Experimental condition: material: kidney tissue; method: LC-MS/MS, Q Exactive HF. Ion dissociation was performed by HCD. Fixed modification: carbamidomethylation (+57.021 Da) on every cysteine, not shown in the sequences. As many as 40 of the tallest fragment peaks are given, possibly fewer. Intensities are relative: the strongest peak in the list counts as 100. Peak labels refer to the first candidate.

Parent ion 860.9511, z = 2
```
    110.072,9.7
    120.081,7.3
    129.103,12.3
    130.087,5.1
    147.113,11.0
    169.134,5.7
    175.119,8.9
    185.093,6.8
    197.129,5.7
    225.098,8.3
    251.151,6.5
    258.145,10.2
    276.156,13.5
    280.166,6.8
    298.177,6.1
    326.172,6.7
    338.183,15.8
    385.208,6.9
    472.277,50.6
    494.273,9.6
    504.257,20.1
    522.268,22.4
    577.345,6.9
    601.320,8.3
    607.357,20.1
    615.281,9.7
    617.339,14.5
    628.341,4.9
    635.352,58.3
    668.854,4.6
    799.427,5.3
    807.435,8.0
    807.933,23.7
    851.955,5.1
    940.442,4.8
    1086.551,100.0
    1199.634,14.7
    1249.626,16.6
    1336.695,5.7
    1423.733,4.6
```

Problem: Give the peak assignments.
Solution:
y1 147.113
y2 276.156
y4 472.277
y5 601.320
y10 1086.551
y11 1199.634
y12 1336.695
y12++ 668.854
y13 1423.733
b2 185.093
b3 298.177
b4 385.208
b5 522.268
b6 635.352
b12 1249.626
y1-H2O 129.103
y1-NH3 130.087
y2-H2O 258.145
b3-H2O 280.166
b5-H2O 504.257
b6-H2O 617.339
a5 494.273
a6 607.357
int PV-CO 169.134
int PV 197.129
int SH 225.098
int HL 251.151
int EPV 326.172
int ISH 338.183
int PGSLME 615.281
imm(H) 110.072

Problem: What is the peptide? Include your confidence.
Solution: SPISHLPGSLMEPVEK
How sure: 0.99
Runners-up: -

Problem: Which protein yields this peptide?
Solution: FAST kinase domain-containing protein 4 (TBRG4, Q969Z0), residues 45 to 60.

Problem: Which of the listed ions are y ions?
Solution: y1, y2, y4, y5, y10, y11, y12 and y13.

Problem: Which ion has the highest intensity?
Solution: The peak at m/z 1086.551 is assigned to y10, which represents the last 10 residues (PGSLMEPVEK), charge 1+.